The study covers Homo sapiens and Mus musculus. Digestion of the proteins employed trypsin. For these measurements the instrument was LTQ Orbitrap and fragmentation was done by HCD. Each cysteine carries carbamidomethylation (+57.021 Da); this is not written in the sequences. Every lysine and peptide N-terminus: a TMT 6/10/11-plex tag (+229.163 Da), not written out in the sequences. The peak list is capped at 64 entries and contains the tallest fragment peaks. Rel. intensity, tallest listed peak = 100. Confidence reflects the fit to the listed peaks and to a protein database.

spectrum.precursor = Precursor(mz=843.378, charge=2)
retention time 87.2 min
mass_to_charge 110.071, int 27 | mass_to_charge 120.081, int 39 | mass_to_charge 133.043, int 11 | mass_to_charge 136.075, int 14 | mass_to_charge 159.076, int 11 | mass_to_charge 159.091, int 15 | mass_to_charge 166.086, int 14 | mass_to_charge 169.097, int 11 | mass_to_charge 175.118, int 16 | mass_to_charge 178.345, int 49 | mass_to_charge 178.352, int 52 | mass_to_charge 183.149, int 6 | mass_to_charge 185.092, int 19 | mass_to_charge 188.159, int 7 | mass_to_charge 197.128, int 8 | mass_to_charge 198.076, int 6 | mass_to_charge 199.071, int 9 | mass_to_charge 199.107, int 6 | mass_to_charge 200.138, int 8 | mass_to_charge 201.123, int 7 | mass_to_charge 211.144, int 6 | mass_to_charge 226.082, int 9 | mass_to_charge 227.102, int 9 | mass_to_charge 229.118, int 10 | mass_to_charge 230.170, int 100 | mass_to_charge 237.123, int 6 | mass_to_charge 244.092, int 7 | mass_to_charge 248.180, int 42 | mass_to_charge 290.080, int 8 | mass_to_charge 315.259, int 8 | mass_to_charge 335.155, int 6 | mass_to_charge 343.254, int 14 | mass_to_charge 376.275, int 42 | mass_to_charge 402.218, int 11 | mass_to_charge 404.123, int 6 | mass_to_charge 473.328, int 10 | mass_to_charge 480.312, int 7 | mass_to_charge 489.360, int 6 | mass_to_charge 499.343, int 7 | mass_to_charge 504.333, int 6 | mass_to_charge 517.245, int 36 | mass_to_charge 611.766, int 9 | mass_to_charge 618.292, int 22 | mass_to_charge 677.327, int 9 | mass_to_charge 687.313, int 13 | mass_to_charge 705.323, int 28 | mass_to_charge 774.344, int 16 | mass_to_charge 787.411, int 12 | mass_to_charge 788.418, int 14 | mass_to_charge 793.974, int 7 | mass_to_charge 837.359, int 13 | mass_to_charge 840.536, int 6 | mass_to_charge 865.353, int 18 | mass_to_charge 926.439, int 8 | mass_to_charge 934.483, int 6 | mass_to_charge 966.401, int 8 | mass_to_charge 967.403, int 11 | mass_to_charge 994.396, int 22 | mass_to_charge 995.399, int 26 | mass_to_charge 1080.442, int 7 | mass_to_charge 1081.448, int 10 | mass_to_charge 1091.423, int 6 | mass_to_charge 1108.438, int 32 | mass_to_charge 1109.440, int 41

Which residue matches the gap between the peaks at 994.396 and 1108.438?
The gap comes to 114.042. The residue that fits is asparagine (N), residue mass 114.043.

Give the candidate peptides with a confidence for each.
1. GDDTSCENLLDAF (0.99)

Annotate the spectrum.
230.170 (intact tag); 1109.440 (b8 isotope); 120.081 (imm F); 517.245 (b3); 1108.438 (b8); 705.323 (b5); 995.399 (b7 isotope); 994.396 (b7); 618.292 (b4); 865.353 (b6); 166.086 (y1); 687.313 (b5-H2O); 837.359 (a6); 402.218 (b2); 133.043 (imm C(cam)); 1081.448 (a8 isotope); 677.327 (a5); 966.401 (a7); 1080.442 (a8); 404.123 (internal CEN); 237.123 (y2)

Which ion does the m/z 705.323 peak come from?
The peak at m/z 705.323 comes from b5, that is, the first 5 residues (GDDTS), charge 1+.

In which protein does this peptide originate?
Nesprin-2 (SYNE2, Q8WXH0, Homo sapiens), residues 1394 to 1406.

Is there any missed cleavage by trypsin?
No missed cleavages.